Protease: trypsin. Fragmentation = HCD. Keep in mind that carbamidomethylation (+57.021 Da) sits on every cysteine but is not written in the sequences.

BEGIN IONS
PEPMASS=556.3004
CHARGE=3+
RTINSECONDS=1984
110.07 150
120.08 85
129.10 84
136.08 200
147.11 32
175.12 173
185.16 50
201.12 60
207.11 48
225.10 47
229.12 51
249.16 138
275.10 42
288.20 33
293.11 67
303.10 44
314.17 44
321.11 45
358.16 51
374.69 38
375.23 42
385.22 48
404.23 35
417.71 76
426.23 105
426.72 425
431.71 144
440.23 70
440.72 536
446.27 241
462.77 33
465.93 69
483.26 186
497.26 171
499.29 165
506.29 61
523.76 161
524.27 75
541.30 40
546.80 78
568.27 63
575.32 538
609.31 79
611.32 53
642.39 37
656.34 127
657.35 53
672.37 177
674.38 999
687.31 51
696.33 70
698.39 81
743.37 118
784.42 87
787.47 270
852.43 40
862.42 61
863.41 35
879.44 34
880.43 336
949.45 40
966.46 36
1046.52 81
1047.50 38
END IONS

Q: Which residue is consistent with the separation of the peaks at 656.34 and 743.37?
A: Here the gap is 87.03, a match for serine (S) with its residue mass of 87.03.

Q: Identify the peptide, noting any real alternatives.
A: VGDLRN[+0.9840]SHIVEASIR, firm

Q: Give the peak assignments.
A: 110.07 = immonium H, 129.10 = a(2), 175.12 = y(1), 201.12 = int SI, 225.10 = int SH, 229.12 = int DL, 288.20 = y(2), 375.23 = y(3), 385.22 = int DLR, 431.71 = b(8)-H2O++, 440.72 = b(8)++, 446.27 = y(4), 462.77 = y(8)++, 465.93 = y(12)+++, 497.26 = b(9)++, 506.29 = y(9)++, 546.80 = b(10)++, 575.32 = y(5), 611.32 = b(11)++, 656.34 = b(6), 674.38 = y(6), 698.39 = y(12)++, 743.37 = b(7), 784.42 = y(14)++, 787.47 = y(7), 852.43 = a(8), 862.42 = b(8)-H2O, 880.43 = b(8)